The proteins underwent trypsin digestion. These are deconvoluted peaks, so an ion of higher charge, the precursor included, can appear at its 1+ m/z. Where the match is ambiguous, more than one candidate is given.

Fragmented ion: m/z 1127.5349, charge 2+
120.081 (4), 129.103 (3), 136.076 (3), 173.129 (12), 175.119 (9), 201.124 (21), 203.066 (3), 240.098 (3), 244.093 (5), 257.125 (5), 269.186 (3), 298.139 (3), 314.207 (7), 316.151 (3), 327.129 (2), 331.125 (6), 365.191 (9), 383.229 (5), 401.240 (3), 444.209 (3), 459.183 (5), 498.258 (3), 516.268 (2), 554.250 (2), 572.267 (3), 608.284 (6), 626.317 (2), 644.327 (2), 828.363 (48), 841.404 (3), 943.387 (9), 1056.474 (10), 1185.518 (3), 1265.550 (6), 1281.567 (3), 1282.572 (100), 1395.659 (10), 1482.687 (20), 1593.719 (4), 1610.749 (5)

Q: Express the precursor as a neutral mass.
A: That works out to 2253.055 Da: (m/z − 1.00728) × 2.

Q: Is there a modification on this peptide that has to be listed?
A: Reportable modification: yes; oxidation to kynurenine on W18.

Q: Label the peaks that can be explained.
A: y1 +R = 175.119 | y2 +W[Trp->Kynurenin] = 365.191 | y4 +NE = 608.284 | y6 +GY = 828.363 | y7 +D = 943.387 | y8 +L = 1056.474 | y9 +E = 1185.518 | y10 +P = 1282.572 | y11 +L = 1395.659 | y12 +S = 1482.687 | y13 +Q = 1610.749 | b2 +SL = 201.124 | b3 +L = 314.207 | b4 +S = 401.240 | b5 +D = 516.268 | b6 +Q = 644.327 | y10-NH3 = 1265.550 | y13-NH3 = 1593.719 | b4-H2O = 383.229 | b5-H2O = 498.258 | b6-H2O = 626.317 | b8-H2O = 841.404 | a2 = 173.129 | internal-SD = 203.066 | internal-DQ = 244.093 | internal-QQ = 257.125 | internal-LSD-H2O = 298.139 | internal-LSD = 316.151 | internal-SDQ = 331.125 | internal-LSDQ = 444.209 | internal-SDQQ = 459.183 | immonium Y = 136.076

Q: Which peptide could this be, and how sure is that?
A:
1. SLLSDQQSLPELDGYNEW[Trp->Kynurenin]R [90%]

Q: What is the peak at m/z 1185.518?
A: Assignment for m/z 1185.518: y9, i.e. the last 9 residues (ELDGYNEWR), charge 1+.

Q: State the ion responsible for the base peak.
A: The peak at m/z 1282.572 comes from y10, that is, the last 10 residues (PELDGYNEWR), charge 1+.

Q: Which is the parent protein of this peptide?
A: Alpha-(1,6)-fucosyltransferase isoform X1 (LOC118267390, A0A9R0DN98, Spodoptera frugiperda), residues 163 to 181; number of other genes with the same peptide: 2.

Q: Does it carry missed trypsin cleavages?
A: Missed sites: 0.